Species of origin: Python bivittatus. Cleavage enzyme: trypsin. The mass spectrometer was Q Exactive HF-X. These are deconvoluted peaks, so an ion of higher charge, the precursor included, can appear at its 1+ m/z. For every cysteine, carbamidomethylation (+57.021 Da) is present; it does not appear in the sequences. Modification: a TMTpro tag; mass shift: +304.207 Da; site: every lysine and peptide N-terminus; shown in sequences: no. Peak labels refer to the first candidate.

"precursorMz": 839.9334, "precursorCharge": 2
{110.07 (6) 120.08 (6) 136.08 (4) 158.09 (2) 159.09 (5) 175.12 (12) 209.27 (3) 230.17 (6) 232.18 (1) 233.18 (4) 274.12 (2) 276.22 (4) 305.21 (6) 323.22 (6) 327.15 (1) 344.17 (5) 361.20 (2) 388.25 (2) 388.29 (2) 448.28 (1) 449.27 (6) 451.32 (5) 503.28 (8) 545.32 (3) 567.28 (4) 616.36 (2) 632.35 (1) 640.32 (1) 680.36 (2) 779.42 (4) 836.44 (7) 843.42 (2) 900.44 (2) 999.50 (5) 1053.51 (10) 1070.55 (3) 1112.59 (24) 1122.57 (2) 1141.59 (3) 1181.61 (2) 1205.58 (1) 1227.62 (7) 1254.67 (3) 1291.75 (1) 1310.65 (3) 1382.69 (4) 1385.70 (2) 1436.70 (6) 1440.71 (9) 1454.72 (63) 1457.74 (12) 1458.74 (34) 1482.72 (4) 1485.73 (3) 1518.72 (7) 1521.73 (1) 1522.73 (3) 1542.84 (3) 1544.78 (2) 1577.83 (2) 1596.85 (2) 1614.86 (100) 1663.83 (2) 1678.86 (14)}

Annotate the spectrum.
y9 1112.59, p 1678.86, y1 175.12, b2-CH4SO 503.28, y7 836.44, y10 1227.62, whole tag 305.21, imm F 120.08, y2-NH3 344.17, imm W 159.09, y8 999.50, y6 779.42, b2 567.28, imm Y 136.08, b9-CH4SO 1254.67, b7-CH4SO 1070.55, y4 545.32, b8-CH4SO 1141.59, b3-CH4SO 616.36, y1-NH3 158.09, b4 843.42, b5 900.44, y2 361.20, b3 680.36, b8 1205.58, y5 632.35

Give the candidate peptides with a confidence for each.
M[Oxidation]DLYGFSALWR - almost certain

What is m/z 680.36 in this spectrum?
At m/z 680.36: b3, corresponding to the first 3 residues (MDL), charge 1+.

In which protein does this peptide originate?
Peflin (PEF1, A0A9F2MVH5), residues 166 to 176.

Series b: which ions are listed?
b2, b3, b4, b5 and b8.